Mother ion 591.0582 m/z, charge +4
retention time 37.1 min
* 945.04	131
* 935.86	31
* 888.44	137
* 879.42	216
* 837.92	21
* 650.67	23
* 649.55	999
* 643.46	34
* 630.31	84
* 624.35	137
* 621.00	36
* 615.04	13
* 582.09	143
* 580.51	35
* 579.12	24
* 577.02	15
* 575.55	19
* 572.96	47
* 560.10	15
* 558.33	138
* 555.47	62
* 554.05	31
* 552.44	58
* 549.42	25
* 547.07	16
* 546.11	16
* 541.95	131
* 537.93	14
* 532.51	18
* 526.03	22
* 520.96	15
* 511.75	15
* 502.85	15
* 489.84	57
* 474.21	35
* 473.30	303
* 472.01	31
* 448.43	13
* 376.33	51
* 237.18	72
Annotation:
m/z 376.33: y1
m/z 473.30: y2
m/z 237.18: y2(2+)
m/z 643.46: y9(2+)
m/z 837.92: b13(2+)
m/z 888.44: b14(2+)
m/z 945.04: b15(2+)
m/z 879.42: b14-H2O(2+)
m/z 630.31: b15(3+) or b16-H3PO4(3+)
m/z 474.21: y2 M+1
Proposed sequence: (+229.16)-VHGSLGDT(+79.97)PRSEETLPK(+229.16), probability 0.85 or (+229.16)-VHGS(+79.97)LGDTPRSEETLPK(+229.16), probability 0.10
Theoretical neutral mass: 2360.2143 Da; Mass error: -4.5 ppm; Explained intensity: 33%; Protein: Histone-lysine N-methyltransferase EHMT2 (EHMT2, Q96KQ7); Precursor neutral mass: 2360.204 Da; Stretches of unproven order: V1-T8, P9-E13

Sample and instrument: Sampled organism(s): Homo sapiens. Experimental condition: strain: HEK293T; material: cells; extract: phosphopeptide enrichment (Fe-NTA); fraction: 5. Proteins were subjected to digestion with trypsin. Instrument: Orbitrap Fusion Lumos, CID. Expect fragment mass errors of up to 0.5 m/z.